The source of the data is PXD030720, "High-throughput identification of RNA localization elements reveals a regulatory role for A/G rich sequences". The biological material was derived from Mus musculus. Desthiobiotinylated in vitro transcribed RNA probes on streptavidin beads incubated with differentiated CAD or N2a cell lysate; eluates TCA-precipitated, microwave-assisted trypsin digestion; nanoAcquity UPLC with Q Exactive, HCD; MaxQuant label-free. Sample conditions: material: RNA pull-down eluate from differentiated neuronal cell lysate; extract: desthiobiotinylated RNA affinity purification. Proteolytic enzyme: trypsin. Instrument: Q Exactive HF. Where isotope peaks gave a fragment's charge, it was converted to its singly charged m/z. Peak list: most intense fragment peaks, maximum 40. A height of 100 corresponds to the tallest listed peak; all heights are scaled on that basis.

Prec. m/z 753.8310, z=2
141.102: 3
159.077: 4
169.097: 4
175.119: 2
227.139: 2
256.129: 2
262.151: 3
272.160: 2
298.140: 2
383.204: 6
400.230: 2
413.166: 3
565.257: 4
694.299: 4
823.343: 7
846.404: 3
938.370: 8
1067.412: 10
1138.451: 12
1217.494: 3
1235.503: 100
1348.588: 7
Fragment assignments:
| m/z | ion |
|---|---|
| 175.119 | y1 |
| 262.151 | y2 |
| 565.257 | y5 |
| 694.299 | y6 |
| 823.343 | y7 |
| 938.370 | y8 |
| 1067.412 | y9 |
| 1138.451 | y10 |
| 1235.503 | y11 |
| 1348.588 | y12 |
| 159.077 | b2 |
| 272.160 | b3 |
| 1217.494 | y11-H2O |
| 141.102 | PA-CO internal |
| 169.097 | PA internal |
| 298.140 | PAE internal |
| 413.166 | PAED internal |
Candidate: SALPAEDEESSESR
P(correct): 99%
Modified residues: none
Molecular formula: C59H95N17O29
Matched intensity: 93%
Bond coverage: 10 of 13
From protein: General transcription factor II-I (Gtf2i, Q9ESZ8)
Organism: Mus musculus
Neutral mass: 1505.647 Da
Order not fixed by the main ion series: S1-A2, S10-E12